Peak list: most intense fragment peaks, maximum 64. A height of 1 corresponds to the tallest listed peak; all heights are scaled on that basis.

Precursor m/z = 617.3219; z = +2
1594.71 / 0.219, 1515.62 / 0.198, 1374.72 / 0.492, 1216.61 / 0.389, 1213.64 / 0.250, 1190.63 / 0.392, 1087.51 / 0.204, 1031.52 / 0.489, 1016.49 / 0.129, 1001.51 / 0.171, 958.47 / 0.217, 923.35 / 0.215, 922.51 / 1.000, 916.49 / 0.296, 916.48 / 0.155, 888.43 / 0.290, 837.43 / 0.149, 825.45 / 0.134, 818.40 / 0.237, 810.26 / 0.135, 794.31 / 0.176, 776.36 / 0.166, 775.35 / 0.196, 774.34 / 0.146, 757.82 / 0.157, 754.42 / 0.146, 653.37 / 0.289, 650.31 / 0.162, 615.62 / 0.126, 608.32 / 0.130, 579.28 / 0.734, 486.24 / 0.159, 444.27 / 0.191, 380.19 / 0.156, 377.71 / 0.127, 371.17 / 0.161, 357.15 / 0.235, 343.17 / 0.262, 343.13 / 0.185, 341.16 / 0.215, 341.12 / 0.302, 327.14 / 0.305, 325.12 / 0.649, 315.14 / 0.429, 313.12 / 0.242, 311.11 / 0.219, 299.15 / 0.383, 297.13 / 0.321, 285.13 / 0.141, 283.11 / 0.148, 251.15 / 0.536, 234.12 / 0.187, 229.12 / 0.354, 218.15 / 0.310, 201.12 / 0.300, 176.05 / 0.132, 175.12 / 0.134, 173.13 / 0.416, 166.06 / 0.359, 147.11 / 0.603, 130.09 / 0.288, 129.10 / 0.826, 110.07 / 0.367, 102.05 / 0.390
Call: unassigned
Neutral mass: 1232.629 Da

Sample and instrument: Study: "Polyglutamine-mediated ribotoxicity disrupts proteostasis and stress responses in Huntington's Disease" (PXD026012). Organisms in this study: Homo sapiens and Mus musculus. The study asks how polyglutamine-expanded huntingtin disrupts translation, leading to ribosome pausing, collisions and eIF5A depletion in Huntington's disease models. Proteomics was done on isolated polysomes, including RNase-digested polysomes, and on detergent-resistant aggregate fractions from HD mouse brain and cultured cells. Conditions of this sample: method: HCD, Orbitrap MS/MS peak list (MaxQuant). Proteins were cut into peptides with trypsin. Peaks come from MaxQuant's processed lists, in which most multiply charged fragments are given as 1+.